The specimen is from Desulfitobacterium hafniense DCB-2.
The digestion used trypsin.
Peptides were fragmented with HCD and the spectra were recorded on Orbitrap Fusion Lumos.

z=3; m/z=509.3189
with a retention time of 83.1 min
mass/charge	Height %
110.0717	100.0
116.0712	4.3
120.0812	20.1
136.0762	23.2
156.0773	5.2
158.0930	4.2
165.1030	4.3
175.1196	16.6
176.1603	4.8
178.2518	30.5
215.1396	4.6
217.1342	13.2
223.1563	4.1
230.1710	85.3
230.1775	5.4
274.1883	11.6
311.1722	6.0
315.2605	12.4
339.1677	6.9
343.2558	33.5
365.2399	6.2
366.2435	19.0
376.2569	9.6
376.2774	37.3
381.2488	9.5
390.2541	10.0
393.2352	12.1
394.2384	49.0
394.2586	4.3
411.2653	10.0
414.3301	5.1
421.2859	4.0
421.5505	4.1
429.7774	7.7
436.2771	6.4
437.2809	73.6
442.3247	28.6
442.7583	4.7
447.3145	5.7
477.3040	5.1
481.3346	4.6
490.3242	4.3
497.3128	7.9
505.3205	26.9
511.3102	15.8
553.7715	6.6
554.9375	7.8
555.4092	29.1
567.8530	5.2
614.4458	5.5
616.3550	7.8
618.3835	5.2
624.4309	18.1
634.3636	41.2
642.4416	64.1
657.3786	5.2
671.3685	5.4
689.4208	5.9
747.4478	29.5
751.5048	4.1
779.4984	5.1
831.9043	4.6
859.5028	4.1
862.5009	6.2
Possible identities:
#1 (+229.16)-LVLSHLEEK(+229.16) [0.99]
Explained intensity: 54% | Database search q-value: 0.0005 | Organism: Desulfitobacterium hafniense | Measured neutral mass: 1524.935 Da | Order taken from the database: none
Peak assignments: 110.0717 imm H; 230.1710 cleaved tag; 642.4416 b4; 634.3636 y3; 376.2774 y1; 343.2558 b1; 747.4478 y4; 555.4092 b3; 442.3247 b2; 505.3205 y2; 624.4309 b4-H2O; 315.2605 a1; 390.2541 b5^2; 381.2488 b5-H2O^2; 616.3550 y3-H2O; 614.4458 a4; 414.3301 a2; 779.4984 b5; 442.7583 y5^2; 751.5048 a5